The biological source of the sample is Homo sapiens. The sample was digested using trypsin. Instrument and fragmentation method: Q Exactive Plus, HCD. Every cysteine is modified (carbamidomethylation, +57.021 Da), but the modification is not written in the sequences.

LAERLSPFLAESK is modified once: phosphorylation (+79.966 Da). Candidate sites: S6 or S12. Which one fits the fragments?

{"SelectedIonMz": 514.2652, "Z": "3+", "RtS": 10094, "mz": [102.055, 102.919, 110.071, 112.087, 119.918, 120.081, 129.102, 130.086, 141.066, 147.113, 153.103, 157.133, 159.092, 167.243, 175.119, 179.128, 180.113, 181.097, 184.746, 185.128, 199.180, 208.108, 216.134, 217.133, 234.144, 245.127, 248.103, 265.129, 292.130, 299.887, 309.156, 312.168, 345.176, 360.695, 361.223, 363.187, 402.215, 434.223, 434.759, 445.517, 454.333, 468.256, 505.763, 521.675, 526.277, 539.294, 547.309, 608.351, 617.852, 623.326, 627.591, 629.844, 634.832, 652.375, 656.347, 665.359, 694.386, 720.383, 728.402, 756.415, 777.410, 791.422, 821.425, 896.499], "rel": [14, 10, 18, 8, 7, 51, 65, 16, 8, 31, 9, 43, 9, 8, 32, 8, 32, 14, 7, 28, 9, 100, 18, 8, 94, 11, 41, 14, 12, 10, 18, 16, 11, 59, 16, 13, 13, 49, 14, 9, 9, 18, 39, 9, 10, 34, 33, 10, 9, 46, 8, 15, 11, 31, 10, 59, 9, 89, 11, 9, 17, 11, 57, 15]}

ion(s): y2 at 234.144, y4 at 434.223 and y5 at 547.309 | fits: S6 | does not fit: S12. The modified site is S6, giving LAERLS[Phospho]PFLAESK.

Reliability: very high, 99%
Fragment matches: 147.113 [y1]; 234.144 [y2]; 363.187 [y3]; 434.223 [y4]; 547.309 [y5]; 694.386 [y6]; 791.422 [y7]; 185.128 [b2]; 129.102 [y1-H2O]; 130.086 [y1-NH3]; 216.134 [y2-H2O]; 345.176 [y3-H2O]; 629.844 [y11-H3PO4^2]; 665.359 [y12-H3PO4^2]; 652.375 [b6-H3PO4]; 896.499 [b8-H3PO4]; 157.133 [a2]; 102.055 [Imm-E]; 112.087 [Imm-R-NH3]; 120.081 [Imm-F]